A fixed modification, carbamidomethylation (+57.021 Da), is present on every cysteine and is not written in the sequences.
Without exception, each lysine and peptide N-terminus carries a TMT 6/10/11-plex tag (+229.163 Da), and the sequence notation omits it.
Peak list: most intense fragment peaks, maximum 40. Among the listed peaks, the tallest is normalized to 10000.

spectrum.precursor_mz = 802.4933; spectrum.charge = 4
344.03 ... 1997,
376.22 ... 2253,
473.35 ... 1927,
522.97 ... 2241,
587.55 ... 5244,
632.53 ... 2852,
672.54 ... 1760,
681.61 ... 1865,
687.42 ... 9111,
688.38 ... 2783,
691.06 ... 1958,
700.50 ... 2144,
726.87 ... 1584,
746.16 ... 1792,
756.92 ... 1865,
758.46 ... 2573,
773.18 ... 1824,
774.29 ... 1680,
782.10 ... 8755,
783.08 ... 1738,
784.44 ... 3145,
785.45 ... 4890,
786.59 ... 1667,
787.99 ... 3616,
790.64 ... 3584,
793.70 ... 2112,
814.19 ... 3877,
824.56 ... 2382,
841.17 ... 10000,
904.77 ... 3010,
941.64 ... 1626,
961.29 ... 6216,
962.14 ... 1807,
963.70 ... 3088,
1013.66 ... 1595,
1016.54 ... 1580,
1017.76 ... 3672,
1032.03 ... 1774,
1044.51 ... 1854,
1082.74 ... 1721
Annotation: 376.22 = y1; 687.42 = y4; 1044.51 = y5; 522.97 = y5++; 587.55 = y6++; 700.50 = y8++; 756.92 = y9++; 785.45 = y10++; 814.19 = y11++; 963.70 = y14++; 824.56 = b6; 691.06 = b12++; 904.77 = b17++; 961.29 = b18++; 1017.76 = b19++; 473.35 = y2-H2O; 782.10 = b14-H2O++; 688.38 = y4 M+1
Call: APDVVIGADTIVTVGGLILEKPVDK
Match probability: 90%
Modified residues: only the fixed ones | Molecular formula: C138[13C]12H255N30[15N]3O42 | Theoretical neutral mass: 3205.9146 Da | Backbone bonds with an ion: 12 of 24 | Protein match: Probable bifunctional dTTP/UTP pyrophosphatase/methyltransferase protein (ASMTL, O95671) | Protein positions: 80-104 | Taxon: Homo sapiens | Neutral mass: 3205.944 Da

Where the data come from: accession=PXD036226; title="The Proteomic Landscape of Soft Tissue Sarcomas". The specimen is from Homo sapiens. Sample conditions: material: formalin-fixed paraffin-embedded tumour tissue; clinical group: soft tissue sarcoma; mixed: 10 sarcoma patient samples plus pooled reference; fraction: high-pH fraction 04. The proteins were cleaved with trypsin. How were the spectra acquired? On Orbitrap Fusion Lumos, using CID. Low-resolution MS/MS; allow 0.5 m/z on fragment masses.